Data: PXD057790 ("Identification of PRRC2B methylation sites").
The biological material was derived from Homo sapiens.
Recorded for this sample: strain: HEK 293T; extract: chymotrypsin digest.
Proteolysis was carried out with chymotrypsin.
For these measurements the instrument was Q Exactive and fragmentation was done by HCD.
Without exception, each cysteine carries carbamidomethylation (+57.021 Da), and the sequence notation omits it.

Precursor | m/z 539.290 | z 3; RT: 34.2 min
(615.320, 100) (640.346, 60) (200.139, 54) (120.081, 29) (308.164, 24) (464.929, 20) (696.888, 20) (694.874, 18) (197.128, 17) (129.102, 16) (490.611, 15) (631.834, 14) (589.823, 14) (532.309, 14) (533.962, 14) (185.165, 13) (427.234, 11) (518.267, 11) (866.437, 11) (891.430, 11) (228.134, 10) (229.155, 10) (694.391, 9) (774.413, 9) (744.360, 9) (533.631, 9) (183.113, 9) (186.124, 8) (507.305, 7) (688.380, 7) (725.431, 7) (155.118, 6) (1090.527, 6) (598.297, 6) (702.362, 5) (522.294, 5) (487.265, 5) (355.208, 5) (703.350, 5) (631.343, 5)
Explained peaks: y4 518.27, y5 615.32, y5^2 308.16, y6 744.36, y7 891.43, y9 1090.53, y12^2 694.87, b2 228.13, b7 725.43, y5-17 598.30, a2 200.14, internal GK 186.12, immonium F 120.08
Candidate: NIGKLAQFEPSQRQ (confidence 0.90)
PTMs: none | Theoretical neutral mass: 1614.8478 Da | Matched intensity: 47% | Bonds covered: 6 of 13 | Species: Homo sapiens | Neutral mass: 1614.848 Da | Peptide ends: one end was not made by the enzyme